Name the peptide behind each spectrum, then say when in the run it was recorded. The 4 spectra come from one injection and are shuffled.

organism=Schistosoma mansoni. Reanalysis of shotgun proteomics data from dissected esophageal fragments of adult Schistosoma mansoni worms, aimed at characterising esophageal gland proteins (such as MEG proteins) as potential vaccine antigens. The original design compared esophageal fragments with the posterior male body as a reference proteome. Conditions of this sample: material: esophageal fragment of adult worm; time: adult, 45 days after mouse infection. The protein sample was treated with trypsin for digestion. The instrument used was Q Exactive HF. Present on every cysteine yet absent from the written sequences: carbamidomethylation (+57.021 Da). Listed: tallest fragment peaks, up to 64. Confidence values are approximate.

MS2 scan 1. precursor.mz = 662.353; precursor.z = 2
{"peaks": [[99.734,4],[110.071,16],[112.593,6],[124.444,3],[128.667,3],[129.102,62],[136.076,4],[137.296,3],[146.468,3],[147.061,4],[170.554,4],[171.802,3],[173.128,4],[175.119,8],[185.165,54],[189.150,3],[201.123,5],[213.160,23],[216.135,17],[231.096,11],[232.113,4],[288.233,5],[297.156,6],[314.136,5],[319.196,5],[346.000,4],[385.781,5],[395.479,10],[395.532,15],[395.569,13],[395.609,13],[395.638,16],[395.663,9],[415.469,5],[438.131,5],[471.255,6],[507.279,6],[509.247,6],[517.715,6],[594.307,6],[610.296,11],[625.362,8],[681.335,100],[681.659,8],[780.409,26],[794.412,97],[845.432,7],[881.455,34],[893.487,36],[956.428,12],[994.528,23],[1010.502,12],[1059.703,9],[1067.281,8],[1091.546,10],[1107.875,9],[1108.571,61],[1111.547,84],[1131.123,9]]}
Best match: LVTETVSSTSTAK - 99%
Fragment ions:
y3 319.196
y5 507.279
y6 594.307
y7 681.335
y8 780.409
y9 881.455
y10 1010.502
y11 1111.547
b2 213.160
y1-18 129.102
y2-17 201.123
b6-18 625.362
a2 185.165
Apparently also in the isolation window: SKNTVLATGGYGR [z=2] - y1 175.119, b2 216.135, y5 509.247, y6 610.296, y8 794.412, y9 893.487, y10 994.528, y11 1108.571
RT (min): 27.9

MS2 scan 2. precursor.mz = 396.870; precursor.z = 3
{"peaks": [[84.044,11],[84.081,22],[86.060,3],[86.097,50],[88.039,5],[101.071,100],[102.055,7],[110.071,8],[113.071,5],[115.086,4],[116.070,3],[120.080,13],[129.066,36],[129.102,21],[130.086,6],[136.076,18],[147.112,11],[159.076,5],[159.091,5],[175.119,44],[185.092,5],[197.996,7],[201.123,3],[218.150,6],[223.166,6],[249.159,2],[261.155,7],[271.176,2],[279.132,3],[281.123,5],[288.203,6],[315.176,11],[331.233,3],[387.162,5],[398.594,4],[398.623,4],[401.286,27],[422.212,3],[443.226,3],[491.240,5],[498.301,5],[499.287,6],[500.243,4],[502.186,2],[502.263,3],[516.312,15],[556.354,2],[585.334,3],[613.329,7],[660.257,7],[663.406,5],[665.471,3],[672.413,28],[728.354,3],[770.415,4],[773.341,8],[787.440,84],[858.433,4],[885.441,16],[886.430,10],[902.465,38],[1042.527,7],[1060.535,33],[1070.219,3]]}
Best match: GAGTN[Deamidated]DRDLIR - 99%
Fragment ions:
y1 175.119
y2 288.203
y3 401.286
y4 516.312
y5 672.413
y6 787.440
y7 902.465
y8^2 502.263
y9 1060.535
b2 129.066
y2-17 271.176
y4-18 498.301
y4-17 499.287
y6-17 770.415
y7-17 885.441
y7-17^2 443.226
y9-18 1042.527
a2 101.071
GT internal 159.076
N[Deamidated]DR internal 387.162
DRDL internal 500.243
N[Deamidated]DRD internal 502.186
Imm-L/I 86.097
Imm-D 88.039
RT (min): 28.8

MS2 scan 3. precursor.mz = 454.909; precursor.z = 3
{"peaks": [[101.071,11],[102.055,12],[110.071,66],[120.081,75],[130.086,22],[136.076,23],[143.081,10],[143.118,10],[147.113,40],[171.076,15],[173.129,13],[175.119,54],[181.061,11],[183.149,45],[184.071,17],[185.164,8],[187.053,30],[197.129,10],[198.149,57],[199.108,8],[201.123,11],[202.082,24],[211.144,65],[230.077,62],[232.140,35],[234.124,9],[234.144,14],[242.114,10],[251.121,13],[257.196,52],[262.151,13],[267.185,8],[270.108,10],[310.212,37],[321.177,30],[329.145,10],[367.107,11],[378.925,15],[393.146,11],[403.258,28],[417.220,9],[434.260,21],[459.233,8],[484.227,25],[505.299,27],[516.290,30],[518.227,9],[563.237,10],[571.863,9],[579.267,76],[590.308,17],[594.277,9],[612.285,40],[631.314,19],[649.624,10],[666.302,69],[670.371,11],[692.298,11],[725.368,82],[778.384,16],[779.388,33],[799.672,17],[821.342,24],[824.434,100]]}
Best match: NDVPLVIQHN[Deamidated]GR - 98%
Fragment ions:
y1 175.119
y2 232.140
y4 484.227
y5 612.285
y6 725.368
y7 824.434
b2 230.077
b3 329.145
a2 202.082
VPL internal 310.212
Imm-Q 101.071
Imm-H 110.071
RT (min): 36.3

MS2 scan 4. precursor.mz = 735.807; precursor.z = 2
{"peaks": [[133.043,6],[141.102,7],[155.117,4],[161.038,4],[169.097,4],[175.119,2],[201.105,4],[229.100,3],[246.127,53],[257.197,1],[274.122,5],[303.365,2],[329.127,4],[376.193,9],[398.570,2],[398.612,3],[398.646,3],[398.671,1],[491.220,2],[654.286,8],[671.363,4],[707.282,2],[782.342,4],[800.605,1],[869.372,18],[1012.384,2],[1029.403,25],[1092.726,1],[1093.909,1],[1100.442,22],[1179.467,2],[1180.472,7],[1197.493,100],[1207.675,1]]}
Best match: CIPACSQYDNSR - 99%
Fragment ions:
y1 175.119
y3 376.193
y4 491.220
y5 654.286
y6 782.342
y7 869.372
y8 1029.403
y9 1100.442
y10 1197.493
b2 274.122
y8-17 1012.384
y10-17 1180.472
a1 133.043
a2 246.127
PA-28 internal 141.102
PA internal 169.097
PAC internal 329.127
PACSQY internal 707.282
RT (min): 28.9